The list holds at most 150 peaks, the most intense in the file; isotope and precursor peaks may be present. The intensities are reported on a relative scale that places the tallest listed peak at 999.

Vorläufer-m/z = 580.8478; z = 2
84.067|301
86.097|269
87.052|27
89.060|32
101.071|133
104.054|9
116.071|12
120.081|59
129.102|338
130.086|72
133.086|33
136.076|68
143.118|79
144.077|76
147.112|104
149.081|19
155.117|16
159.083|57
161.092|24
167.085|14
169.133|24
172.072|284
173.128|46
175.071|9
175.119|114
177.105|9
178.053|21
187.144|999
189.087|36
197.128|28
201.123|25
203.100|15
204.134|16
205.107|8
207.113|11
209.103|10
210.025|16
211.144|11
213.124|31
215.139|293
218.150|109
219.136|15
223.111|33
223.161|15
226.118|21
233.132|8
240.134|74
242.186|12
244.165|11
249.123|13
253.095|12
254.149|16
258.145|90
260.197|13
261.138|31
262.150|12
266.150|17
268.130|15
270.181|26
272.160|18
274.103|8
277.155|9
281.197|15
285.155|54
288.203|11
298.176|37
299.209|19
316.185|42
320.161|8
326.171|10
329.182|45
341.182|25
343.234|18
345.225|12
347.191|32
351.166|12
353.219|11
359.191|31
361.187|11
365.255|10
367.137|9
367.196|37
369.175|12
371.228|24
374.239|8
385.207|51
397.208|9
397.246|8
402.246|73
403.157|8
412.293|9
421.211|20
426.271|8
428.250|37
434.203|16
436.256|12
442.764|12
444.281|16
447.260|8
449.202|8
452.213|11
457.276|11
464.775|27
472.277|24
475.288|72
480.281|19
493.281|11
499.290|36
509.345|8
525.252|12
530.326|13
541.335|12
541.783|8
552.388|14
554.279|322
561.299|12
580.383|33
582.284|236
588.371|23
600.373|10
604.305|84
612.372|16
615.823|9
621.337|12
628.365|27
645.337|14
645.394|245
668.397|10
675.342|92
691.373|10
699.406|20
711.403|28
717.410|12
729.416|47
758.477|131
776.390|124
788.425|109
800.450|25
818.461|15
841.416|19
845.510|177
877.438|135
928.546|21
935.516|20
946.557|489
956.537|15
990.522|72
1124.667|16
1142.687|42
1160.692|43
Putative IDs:
#1 TLTSLGLKEAK - confident
PTMs: none
Chemical formula: C51H93N13O17
Calculated monoisotopic mass: 1159.6812 Da
Error: -0.2 ppm
Explained intensity: 51%
Bonds covered: 10 of 10
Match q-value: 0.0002
Neutral mass: 1159.681 Da
Labelled peaks: 86.10 is L/I immonium; 129.10 is y1-18; 130.09 is y1-17; 147.11 is y1; 161.09 is int. TS-28; 187.14 is a2; 189.09 is int. TS; 197.13 is b2-18; 201.12 is y2-17; 215.14 is b2; 218.15 is y2; 240.13 is int. KE-18; 242.19 is int. LK; 258.15 is int. KE; 298.18 is b3-18; 299.21 is int. GLK; 316.19 is b3; 329.18 is y3-18; 347.19 is y3; 359.19 is int. TSLG; 371.23 is y7-17(2+); 385.21 is b4-18; 412.29 is int. LGLK; 428.25 is int. GLKE; 457.28 is y4-18; 464.78 is y9-18(2+); 472.28 is b9(2+); 475.29 is y4; 530.33 is y10(2+); 588.37 is y5; 628.37 is y6-17; 645.39 is y6; 668.40 is b7-18; 758.48 is y7; 845.51 is y8; 928.55 is y9-18; 946.56 is y9; 1160.69 is p

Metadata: Sample details: organism: Physcomitrella patens. Cleaved with trypsin. Measurements were performed with Q Exactive as the instrument.